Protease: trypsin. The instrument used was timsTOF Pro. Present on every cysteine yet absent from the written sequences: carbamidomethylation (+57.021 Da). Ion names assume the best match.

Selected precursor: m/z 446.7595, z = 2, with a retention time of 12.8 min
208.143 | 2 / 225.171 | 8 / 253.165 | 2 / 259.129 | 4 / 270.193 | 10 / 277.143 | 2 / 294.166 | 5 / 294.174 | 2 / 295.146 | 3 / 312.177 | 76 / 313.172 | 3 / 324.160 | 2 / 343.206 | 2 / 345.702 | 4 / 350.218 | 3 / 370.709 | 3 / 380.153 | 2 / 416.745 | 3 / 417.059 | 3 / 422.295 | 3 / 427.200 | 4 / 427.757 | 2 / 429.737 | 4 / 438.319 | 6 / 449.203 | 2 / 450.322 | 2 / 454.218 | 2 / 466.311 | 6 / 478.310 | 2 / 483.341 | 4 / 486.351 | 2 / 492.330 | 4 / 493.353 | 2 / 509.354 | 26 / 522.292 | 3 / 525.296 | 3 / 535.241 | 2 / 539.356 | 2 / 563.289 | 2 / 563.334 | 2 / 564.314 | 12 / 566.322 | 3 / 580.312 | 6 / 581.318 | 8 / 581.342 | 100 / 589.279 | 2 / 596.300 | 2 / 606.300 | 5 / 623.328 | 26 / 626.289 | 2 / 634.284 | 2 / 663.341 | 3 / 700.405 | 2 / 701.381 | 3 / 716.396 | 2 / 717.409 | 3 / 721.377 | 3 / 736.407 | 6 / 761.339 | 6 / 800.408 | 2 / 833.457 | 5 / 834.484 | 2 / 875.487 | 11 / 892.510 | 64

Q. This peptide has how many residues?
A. Its length is 7 residues.

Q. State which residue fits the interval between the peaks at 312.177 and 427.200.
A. A gap of 115.023 fits aspartate (D), residue mass 115.027.

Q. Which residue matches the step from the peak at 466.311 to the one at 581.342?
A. The interval measures 115.031 and matches aspartate (D), residue mass 115.027.

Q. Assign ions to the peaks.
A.
- y(2), 312.177
- y(3), 427.200
- y(5), 623.328
- y(6), 736.407
- b(2), 270.193
- b(4), 466.311
- b(5), 581.342
- y(2)-H2O, 294.166
- y(2)-NH3, 295.146
- y(5)-NH3, 606.300
- b(2)-NH3, 253.165
- b(3)-NH3, 350.218
- b(5)-H2O, 563.334
- b(5)-NH3, 564.314
- b(6)-NH3, 701.381
- a(4), 438.319
- prec, 892.510

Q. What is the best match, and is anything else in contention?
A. RLPVDHR (confidence 98%)

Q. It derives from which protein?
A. PhoH-like protein (CCNA_02727, A0A0H3C9V0), residues 31 to 37.